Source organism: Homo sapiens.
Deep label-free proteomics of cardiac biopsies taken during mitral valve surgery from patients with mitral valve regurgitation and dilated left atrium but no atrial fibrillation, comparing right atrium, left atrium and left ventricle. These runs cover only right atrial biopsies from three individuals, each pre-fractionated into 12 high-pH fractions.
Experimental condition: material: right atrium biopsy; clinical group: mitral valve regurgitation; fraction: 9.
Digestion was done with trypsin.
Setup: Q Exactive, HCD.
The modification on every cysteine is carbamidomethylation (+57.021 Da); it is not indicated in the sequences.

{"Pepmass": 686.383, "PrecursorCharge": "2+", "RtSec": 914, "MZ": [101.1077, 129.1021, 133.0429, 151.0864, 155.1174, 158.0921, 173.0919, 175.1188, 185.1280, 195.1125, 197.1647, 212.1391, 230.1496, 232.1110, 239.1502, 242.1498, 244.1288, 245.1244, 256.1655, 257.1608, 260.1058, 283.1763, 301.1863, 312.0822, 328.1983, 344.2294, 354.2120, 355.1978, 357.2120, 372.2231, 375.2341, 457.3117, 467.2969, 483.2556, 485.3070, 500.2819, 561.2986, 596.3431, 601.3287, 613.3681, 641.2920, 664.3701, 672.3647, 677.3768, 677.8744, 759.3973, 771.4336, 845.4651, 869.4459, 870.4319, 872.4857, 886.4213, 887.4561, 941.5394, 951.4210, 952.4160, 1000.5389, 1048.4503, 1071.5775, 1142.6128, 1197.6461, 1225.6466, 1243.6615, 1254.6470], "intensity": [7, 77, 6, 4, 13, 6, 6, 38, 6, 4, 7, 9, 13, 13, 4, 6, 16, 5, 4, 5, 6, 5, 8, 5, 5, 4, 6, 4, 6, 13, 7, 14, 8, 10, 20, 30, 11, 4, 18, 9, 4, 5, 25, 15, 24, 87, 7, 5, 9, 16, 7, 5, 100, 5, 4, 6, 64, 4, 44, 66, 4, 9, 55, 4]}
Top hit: KTAALQSATPVER (very strong, 99%)
Modifications: none | Elemental formula: C58H102N18O20 | Intensity explained: 79% | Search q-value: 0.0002 | Species: Homo sapiens | Neutral mass: 1370.751 Da | Order taken from the database: P10-E12
Annotated peaks: 101.1077 is a1 | 158.0921 is y1-NH3 | 173.0919 is TA internal | 175.1188 is y1 | 185.1280 is AL internal | 212.1391 is b2-H2O | 230.1496 is b2 | 242.1498 is LQ internal | 244.1288 is TAA internal | 256.1655 is AAL internal | 283.1763 is b3-H2O | 301.1863 is b3 | 344.2294 is a4 | 354.2120 is b4-H2O | 355.1978 is b4-NH3 | 357.2120 is TAAL internal | 372.2231 is b4 | 457.3117 is a5 | 467.2969 is b5-H2O | 483.2556 is y4-NH3 | 485.3070 is b5 | 500.2819 is y4 | 596.3431 is b6-NH3 | 601.3287 is y5 | 613.3681 is b6 | 672.3647 is y6 | 677.3768 is precursor-H2O^2 | 677.8744 is precursor-NH3^2 | 759.3973 is y7 | 771.4336 is b8 | 869.4459 is y8-H2O | 870.4319 is y8-NH3 | 872.4857 is b9 | 887.4561 is y8 | 1000.5389 is y9 | 1071.5775 is y10 | 1142.6128 is y11 | 1197.6461 is b12 | 1225.6466 is y12-H2O | 1243.6615 is y12